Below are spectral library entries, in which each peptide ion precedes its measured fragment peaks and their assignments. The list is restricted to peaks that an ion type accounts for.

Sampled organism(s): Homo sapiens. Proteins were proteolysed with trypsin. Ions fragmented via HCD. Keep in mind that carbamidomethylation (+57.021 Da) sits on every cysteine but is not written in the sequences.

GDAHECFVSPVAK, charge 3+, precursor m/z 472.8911
- 110.072  14 <imm. H>
- 120.081  100 <imm. F>
- 129.103  31 <y1-H2O>
- 130.087  14 <y1-NH3>
- 147.113  29 <y1>
- 169.134  6 <int PV-CO>
- 185.092  7 <int SP>
- 197.129  9 <int PV>
- 200.139  7 <y2-H2O>
- 207.639  7 <y4++>
- 218.151  22 <y2>
- 355.200  8 <int SPVA>
- 414.273  27 <y4>
- 501.304  34 <y5>
- 600.375  10 <y6>
- 670.227  15 <b6>
- 817.295  18 <b7>
Confidence: 0.99

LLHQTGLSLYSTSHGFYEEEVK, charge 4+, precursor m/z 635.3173
- 201.124  39 <int LS>
- 246.182  43 <y2>
- 266.125  19 <int HQ>
- 364.235  27 <b3>
- 569.266  34 <y9++>
- 612.784  18 <y10++>
- 650.365  59 <b6>
- 663.300  22 <y11++>
- 706.822  83 <y12++>
- 763.451  32 <b7>
- 788.353  100 <y13++>
- 796.378  21 <y6>
- 832.465  77 <b8-H2O>
- 850.479  44 <b8>
- 888.409  21 <y15++>
- 943.434  20 <y7>
- 1000.465  85 <y8>
- 1137.534  29 <y9>
Confidence: 0.99

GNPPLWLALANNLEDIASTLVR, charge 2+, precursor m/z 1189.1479
- 175.120  21 <y1>
- 308.198  19 <int PPL>
- 494.275  10 <int PPLW>
- 607.360  11 <int PPLWL>
- 646.389  10 <y6>
- 648.312  12 <b6-NH3>
- 678.398  8 <int PPLWLA>
- 759.476  11 <y7>
- 761.398  9 <b7-NH3>
- 849.464  8 <b8>
- 1103.625  56 <y20++>
- 1104.117  100 <y20++ iso1>
- 1230.667  11 <y11>
- 1344.708  25 <y12>
- 1415.749  36 <y13>
- 1528.840  25 <y14>
- 1599.875  39 <y15>
- 1712.954  23 <y16>
Confidence: 0.99